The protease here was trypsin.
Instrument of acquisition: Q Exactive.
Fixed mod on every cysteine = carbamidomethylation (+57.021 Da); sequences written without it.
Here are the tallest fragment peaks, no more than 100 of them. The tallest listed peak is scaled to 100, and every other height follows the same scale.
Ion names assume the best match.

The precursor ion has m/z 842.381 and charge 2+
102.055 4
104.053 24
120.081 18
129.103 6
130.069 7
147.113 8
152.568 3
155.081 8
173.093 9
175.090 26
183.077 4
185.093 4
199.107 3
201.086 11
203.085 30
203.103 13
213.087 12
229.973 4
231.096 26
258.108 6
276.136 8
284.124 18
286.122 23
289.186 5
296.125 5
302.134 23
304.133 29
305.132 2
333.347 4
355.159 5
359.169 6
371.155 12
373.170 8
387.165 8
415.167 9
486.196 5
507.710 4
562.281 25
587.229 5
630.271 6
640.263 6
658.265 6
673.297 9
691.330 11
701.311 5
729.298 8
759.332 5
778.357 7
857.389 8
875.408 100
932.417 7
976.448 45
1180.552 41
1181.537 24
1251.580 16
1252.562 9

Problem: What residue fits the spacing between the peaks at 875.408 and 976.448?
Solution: They sit 101.040 apart, and that matches threonine (T) (residue mass 101.048).

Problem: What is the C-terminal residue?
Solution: K, that is, lysine.

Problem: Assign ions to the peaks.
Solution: 147.11 y1, 289.19 y3, 562.28 y6, 691.33 y7, 778.36 y8, 875.41 y9, 976.45 y10, 1180.55 y12, 1251.58 y13, 203.09 b2, 304.13 b3, 129.10 y1-H2O, 857.39 y9-H2O, 286.12 b3-H2O, 415.17 b4-H2O, 486.20 b5-H2O, 175.09 a2, 276.14 a3, 155.08 int. AT-H2O, 173.09 int. AT, 183.08 int. EA-H2O, 185.09 int. PS, 199.11 int. TP, 201.09 int. EA, 203.10 int. TE-CO, 213.09 int. TE-H2O, 231.10 int. TE, 258.11 int. EAG, 284.12 int. ATE-H2O, 302.13 int. ATE, 371.16 int. PSEG, 373.17 int. ATEA, 587.23 int. PSEGSE, 102.06 Imm-E, 104.05 Imm-M, 120.08 Imm-F

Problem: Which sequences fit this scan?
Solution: MATEAGFTPSEGSEAAK, almost certain

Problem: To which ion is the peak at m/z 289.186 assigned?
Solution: The ion observed at m/z 289.186 is y3. It represents the last 3 residues (AAK), charge 1+.

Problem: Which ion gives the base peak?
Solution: The peak at m/z 875.408 is y9: the last 9 residues (PSEGSEAAK), charge 1+.

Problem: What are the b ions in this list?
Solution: b2 and b3.

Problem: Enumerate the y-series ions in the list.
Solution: y1, y3, y6, y7, y8, y9, y10, y12 and y13.